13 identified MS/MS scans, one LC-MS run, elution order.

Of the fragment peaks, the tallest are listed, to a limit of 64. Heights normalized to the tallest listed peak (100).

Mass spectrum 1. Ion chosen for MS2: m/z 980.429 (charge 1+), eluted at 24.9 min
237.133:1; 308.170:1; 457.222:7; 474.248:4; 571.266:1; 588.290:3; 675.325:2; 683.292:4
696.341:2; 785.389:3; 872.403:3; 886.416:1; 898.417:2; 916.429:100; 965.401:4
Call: SAM(ox)SNPRAM - 0.90
Calculated monoisotopic mass: 979.4215 Da | Bond coverage: 3 of 8 | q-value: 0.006
Annotation:
m/z 474.25: y4
m/z 588.29: y5
m/z 675.33: y6
m/z 457.22: y4-17
m/z 571.27: y5-17
m/z 696.34: b7-64
m/z 916.43: precursor-64

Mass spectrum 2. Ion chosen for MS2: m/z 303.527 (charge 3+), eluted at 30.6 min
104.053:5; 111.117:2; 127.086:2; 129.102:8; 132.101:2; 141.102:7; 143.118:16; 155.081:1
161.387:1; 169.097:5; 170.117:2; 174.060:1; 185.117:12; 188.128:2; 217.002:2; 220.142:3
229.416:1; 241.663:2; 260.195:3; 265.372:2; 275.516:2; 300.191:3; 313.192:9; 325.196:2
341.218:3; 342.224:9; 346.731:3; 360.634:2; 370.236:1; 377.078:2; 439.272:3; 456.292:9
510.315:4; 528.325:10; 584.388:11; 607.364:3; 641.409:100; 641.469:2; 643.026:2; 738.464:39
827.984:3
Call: VAPGKRPAL - 0.99
Calculated monoisotopic mass: 907.5603 Da | Bond coverage: 6 of 8 | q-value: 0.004
Annotation:
m/z 132.10: y1
m/z 300.19: y3
m/z 456.29: y4
m/z 584.39: y5
m/z 641.41: y6
m/z 738.46: y7
m/z 143.12: a2
m/z 127.09: internal PG-28
m/z 141.10: internal AP-28
m/z 155.08: internal PG
m/z 169.10: internal AP
m/z 325.20: internal RPA
m/z 342.22: internal GKR
m/z 607.36: internal PGKRPA

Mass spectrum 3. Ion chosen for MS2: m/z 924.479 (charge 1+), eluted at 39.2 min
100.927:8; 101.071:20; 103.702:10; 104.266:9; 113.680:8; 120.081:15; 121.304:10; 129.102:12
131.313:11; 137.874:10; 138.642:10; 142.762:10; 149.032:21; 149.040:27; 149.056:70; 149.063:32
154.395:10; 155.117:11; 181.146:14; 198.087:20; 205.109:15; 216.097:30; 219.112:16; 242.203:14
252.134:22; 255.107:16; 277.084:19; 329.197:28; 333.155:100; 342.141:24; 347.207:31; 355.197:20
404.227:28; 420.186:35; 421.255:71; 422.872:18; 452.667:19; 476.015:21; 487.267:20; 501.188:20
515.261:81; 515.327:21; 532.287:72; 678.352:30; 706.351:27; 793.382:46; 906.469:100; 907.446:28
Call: KAFGQSSSL - 0.98
Calculated monoisotopic mass: 923.4712 Da | Bond coverage: 5 of 8 | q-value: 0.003
Annotation:
m/z 347.21: b3
m/z 404.23: b4
m/z 532.29: b5
m/z 706.35: b7
m/z 793.38: b8
m/z 515.26: b5-17
m/z 678.35: a7
m/z 906.47: precursor-18
m/z 907.45: precursor-17
m/z 333.16: internal FGQ
m/z 420.19: internal FGQS
m/z 101.07: imm. Q
m/z 120.08: imm. F

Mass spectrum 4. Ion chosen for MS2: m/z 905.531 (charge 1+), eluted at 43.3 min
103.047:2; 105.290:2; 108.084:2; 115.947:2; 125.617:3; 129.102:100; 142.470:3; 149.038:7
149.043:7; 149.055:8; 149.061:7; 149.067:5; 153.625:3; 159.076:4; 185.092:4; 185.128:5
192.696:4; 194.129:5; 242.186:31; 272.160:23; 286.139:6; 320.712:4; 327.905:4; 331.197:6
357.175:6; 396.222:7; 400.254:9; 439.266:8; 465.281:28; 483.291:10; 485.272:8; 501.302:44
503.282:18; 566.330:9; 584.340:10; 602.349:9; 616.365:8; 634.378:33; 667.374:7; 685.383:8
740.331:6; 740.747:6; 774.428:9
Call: SAIKTTTAL - 0.99
Calculated monoisotopic mass: 904.5229 Da | Bond coverage: 6 of 8 | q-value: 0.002
Annotation:
m/z 634.38: y6
m/z 159.08: b2
m/z 272.16: b3
m/z 400.25: b4
m/z 501.30: b5
m/z 602.35: b6
m/z 774.43: b8
m/z 185.13: y2-18
m/z 616.37: y6-18
m/z 483.29: b5-18
m/z 584.34: b6-18
m/z 685.38: b7-18
m/z 331.20: internal KTT

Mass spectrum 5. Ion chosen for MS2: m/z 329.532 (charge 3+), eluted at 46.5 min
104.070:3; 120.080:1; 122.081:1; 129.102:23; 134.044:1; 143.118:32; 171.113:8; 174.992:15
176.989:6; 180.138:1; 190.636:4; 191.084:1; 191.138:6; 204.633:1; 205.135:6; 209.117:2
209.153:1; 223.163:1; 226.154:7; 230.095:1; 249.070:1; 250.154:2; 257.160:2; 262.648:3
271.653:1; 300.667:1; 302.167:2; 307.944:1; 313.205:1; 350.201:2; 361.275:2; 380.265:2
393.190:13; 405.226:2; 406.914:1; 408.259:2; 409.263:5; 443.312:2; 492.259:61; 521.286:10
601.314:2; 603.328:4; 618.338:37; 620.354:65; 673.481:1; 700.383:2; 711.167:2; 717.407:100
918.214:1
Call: VAVPKSMRV - 0.99
Calculated monoisotopic mass: 985.5743 Da | Bond coverage: 5 of 8 | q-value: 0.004
Annotation:
m/z 405.23: y3
m/z 492.26: y4
m/z 620.35: y5
m/z 717.41: y6
m/z 171.11: b2
m/z 257.16: y2-17
m/z 603.33: y5-17
m/z 302.17: y5-17(2+)
m/z 700.38: y6-17
m/z 350.20: y6-18(2+)
m/z 143.12: a2
m/z 226.15: internal PK

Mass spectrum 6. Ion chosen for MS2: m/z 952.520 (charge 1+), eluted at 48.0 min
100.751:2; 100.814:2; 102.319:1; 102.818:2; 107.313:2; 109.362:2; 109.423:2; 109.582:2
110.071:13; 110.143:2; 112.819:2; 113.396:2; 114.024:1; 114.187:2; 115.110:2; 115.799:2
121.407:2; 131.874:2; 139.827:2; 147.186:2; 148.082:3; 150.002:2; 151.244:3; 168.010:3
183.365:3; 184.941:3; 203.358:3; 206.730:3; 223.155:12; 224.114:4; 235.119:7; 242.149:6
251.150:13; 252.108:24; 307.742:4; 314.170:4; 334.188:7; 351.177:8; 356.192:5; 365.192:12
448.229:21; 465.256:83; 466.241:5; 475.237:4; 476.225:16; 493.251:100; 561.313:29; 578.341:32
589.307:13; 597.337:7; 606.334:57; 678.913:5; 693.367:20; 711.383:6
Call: AAVNHISQL - 0.90; else LQNHLGLSA - 0.05
The fragments do not clearly separate these candidates.
Calculated monoisotopic mass: 951.5138 Da | Bond coverage: 5 of 8 | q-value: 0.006
Annotation for the first candidate:
m/z 597.34: y5
m/z 711.38: y6
m/z 242.15: b3
m/z 356.19: b4
m/z 493.25: b5
m/z 606.33: b6
m/z 693.37: b7
m/z 475.24: b5-18
m/z 476.23: b5-17
m/z 589.31: b6-17
m/z 465.26: a5
m/z 578.34: a6
m/z 223.16: internal HI-28
m/z 224.11: internal NH-28
m/z 251.15: internal HI
m/z 252.11: internal NH
m/z 351.18: internal VNH
m/z 365.19: internal NHI
m/z 466.24: internal HISQ
m/z 110.07: imm. H

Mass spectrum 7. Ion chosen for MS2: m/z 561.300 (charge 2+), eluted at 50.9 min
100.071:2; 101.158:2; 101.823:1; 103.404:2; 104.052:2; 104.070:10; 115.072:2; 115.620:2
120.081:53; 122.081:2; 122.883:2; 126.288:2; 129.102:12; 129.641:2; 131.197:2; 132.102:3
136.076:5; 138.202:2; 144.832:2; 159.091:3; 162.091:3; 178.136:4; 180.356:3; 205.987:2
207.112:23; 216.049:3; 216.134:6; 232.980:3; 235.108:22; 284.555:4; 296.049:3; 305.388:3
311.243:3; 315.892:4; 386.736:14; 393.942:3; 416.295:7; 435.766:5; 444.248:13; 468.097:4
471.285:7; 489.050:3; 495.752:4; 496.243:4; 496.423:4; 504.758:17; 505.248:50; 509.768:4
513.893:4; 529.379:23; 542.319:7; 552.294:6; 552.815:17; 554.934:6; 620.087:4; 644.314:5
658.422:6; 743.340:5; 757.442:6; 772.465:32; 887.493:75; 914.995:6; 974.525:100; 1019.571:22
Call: FSDNEIRKL - 0.99
Calculated monoisotopic mass: 1120.5877 Da | Bond coverage: 7 of 8 | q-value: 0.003
Annotation:
m/z 132.10: y1
m/z 416.30: y3
m/z 529.38: y4
m/z 658.42: y5
m/z 772.47: y6
m/z 386.74: y6(2+)
m/z 887.49: y7
m/z 444.25: y7(2+)
m/z 974.53: y8
m/z 235.11: b2
m/z 495.75: b8(2+)
m/z 207.11: a2
m/z 552.29: precursor-18(2+)
m/z 120.08: imm. F

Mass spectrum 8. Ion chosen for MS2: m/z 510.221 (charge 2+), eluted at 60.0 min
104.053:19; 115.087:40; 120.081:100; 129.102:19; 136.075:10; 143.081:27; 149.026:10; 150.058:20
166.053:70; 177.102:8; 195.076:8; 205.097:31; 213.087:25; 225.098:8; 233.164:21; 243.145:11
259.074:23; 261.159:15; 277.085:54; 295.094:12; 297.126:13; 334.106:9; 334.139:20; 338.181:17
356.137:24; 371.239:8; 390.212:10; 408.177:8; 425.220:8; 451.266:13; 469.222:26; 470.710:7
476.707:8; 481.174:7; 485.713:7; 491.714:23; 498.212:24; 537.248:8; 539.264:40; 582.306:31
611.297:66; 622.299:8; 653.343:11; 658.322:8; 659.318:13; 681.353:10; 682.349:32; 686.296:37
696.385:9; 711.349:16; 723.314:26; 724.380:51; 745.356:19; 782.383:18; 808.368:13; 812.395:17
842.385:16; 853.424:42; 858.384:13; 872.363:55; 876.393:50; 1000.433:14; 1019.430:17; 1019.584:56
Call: FGEM(ox)GGKFM - 0.99
Calculated monoisotopic mass: 1018.4252 Da | Bond coverage: 7 of 8 | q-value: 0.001
Annotation:
m/z 150.06: y1
m/z 297.13: y2
m/z 425.22: y3
m/z 539.26: y5
m/z 686.30: y6
m/z 408.18: y7(2+)
m/z 872.36: y8
m/z 205.10: b2
m/z 334.14: b3
m/z 481.17: b4
m/z 723.31: b7
m/z 622.30: y6-64
m/z 808.37: y8-64
m/z 659.32: b7-64
m/z 177.10: a2
m/z 1019.43: precursor
m/z 243.15: internal GGK
m/z 334.11: internal GEM(ox)
m/z 390.21: internal GGKF
m/z 104.05: imm. M
m/z 120.08: imm. F

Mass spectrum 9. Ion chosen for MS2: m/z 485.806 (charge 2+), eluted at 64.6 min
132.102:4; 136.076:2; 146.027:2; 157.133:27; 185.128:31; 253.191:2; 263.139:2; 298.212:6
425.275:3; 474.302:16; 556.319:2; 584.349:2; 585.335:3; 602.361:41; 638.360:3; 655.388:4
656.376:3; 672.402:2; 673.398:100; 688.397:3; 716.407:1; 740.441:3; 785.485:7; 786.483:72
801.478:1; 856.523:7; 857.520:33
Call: LAIAQSRVL - 0.98
Calculated monoisotopic mass: 969.5971 Da | Bond coverage: 7 of 8 | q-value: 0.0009
Annotation:
m/z 132.10: y1
m/z 474.30: y4
m/z 602.36: y5
m/z 673.40: y6
m/z 786.48: y7
m/z 857.52: y8
m/z 185.13: b2
m/z 298.21: b3
m/z 740.44: b7
m/z 585.34: y5-17
m/z 655.39: y6-18
m/z 656.38: y6-17
m/z 157.13: a2

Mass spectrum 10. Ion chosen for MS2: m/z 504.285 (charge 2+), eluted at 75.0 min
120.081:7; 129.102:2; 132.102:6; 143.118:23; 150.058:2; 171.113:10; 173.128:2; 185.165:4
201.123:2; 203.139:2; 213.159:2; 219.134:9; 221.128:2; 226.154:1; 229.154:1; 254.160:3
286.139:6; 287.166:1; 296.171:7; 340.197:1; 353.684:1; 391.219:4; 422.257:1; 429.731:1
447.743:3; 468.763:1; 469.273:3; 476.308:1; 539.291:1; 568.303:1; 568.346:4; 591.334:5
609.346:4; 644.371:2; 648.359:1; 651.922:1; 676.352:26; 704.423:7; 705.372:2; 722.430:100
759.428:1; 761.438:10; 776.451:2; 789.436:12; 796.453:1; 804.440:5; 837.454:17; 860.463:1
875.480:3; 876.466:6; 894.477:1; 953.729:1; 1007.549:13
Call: AVDPRHLSL - 0.99
Calculated monoisotopic mass: 1006.5560 Da | Bond coverage: 7 of 8 | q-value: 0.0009
Annotation:
m/z 132.10: y1
m/z 219.13: y2
m/z 469.27: y4
m/z 722.43: y6
m/z 837.45: y7
m/z 468.76: y8(2+)
m/z 171.11: b2
m/z 286.14: b3
m/z 539.29: b5
m/z 676.35: b6
m/z 789.44: b7
m/z 876.47: b8
m/z 201.12: y2-18
m/z 704.42: y6-18
m/z 429.73: b8-18(2+)
m/z 143.12: a2
m/z 648.36: a6
m/z 761.44: a7
m/z 254.16: internal PR
m/z 391.22: internal PRH
m/z 591.33: internal PRHLS

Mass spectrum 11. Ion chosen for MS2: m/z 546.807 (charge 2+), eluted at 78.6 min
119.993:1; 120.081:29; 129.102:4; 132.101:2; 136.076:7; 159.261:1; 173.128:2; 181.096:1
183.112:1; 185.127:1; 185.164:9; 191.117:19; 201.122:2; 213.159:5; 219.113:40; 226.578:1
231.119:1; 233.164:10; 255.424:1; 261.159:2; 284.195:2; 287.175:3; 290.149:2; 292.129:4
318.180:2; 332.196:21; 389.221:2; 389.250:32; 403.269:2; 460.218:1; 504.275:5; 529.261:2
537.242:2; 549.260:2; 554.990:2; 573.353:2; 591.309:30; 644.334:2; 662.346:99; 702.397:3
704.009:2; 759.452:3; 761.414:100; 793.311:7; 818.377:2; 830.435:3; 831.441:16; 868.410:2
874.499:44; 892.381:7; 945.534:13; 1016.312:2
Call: FAIVASDTRL - 0.99
Calculated monoisotopic mass: 1091.5975 Da | Bond coverage: 8 of 9 | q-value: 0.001
Annotation:
m/z 132.10: y1
m/z 389.25: y3
m/z 504.28: y4
m/z 591.31: y5
m/z 662.35: y6
m/z 761.41: y7
m/z 874.50: y8
m/z 945.53: y9
m/z 219.11: b2
m/z 332.20: b3
m/z 644.33: y6-18
m/z 191.12: a2
m/z 185.13: internal AI
m/z 185.16: internal IV-28
m/z 213.16: internal IV
m/z 284.20: internal AIV
m/z 120.08: imm. F

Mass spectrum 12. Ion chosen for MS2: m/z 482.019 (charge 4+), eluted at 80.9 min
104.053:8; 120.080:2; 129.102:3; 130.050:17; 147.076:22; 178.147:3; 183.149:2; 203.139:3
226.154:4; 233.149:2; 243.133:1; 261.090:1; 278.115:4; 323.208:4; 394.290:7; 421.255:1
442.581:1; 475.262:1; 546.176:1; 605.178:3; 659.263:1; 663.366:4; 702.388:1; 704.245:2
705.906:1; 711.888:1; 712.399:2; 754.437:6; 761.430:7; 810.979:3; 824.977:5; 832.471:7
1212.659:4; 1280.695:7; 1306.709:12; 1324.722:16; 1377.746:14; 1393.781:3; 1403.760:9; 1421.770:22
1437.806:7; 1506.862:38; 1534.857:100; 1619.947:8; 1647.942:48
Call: PPKPVSKMRMATPLLMQ - 0.90
Calculated monoisotopic mass: 1924.0461 Da | Bond coverage: 7 of 16 | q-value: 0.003
Annotation:
m/z 147.08: y1
m/z 278.12: y2
m/z 702.39: y6
m/z 323.21: b3
m/z 1324.72: b12
m/z 1421.77: b13
m/z 1534.86: b14
m/z 1647.94: b15
m/z 130.05: y1-17
m/z 261.09: y2-17
m/z 1306.71: b12-18
m/z 1403.76: b13-18
m/z 1393.78: a13
m/z 1506.86: a14
m/z 1619.95: a15
m/z 226.15: internal PK
m/z 104.05: imm. M

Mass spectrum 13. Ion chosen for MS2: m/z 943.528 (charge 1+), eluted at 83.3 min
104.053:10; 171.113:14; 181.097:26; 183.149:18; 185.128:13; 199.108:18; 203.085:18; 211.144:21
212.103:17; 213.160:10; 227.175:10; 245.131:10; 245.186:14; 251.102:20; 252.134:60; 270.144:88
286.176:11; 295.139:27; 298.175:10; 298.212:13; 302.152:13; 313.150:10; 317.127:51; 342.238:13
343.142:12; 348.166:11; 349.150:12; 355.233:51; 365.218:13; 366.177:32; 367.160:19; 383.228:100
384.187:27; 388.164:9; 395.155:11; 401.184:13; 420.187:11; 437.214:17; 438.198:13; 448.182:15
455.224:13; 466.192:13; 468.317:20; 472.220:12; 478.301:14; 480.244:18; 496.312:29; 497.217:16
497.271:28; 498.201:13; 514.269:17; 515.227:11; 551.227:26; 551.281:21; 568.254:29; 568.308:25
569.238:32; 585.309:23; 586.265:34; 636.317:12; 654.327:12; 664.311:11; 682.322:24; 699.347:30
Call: MANPTALLL - 0.99
Calculated monoisotopic mass: 942.5208 Da | Bond coverage: 5 of 8 | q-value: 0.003
Annotation:
m/z 245.19: y2
m/z 203.09: b2
m/z 317.13: b3
m/z 515.23: b5
m/z 586.27: b6
m/z 699.35: b7
m/z 227.18: y2-18
m/z 497.22: b5-18
m/z 498.20: b5-17
m/z 568.25: b6-18
m/z 569.24: b6-17
m/z 682.32: b7-17
m/z 252.13: internal PTA-18
m/z 270.14: internal PTA
m/z 286.18: internal TAL
m/z 295.14: internal NPT-18
m/z 298.21: internal ALL
m/z 313.15: internal NPT
m/z 383.23: internal PTAL
m/z 384.19: internal ANPT
m/z 496.31: internal PTALL
m/z 104.05: imm. M

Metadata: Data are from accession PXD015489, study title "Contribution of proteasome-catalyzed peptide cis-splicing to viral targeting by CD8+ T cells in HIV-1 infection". Sample species: Homo sapiens. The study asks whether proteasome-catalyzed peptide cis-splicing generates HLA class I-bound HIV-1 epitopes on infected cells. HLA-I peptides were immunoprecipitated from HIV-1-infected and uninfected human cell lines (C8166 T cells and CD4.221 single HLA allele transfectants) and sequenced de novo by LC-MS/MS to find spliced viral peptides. Cells lysed, HLA-I complexes immunoprecipitated with W6/32, peptides acid-eluted, RP-HPLC fractionated (odd/even pools without beta2-microglobulin), label-free LC-MS/MS on Orbitrap Fusion Lumos with de novo sequencing. Experimental condition: strain: CD4.221 HLA-C*03:03 transfectant; material: B cell line cells; treatment: HIV-1 NL4-3 infection; extract: HLA class I-bound peptides (W6/32 immunoprecipitation). These peptides were analyzed without prior protease digestion. Measured on Orbitrap Fusion Lumos.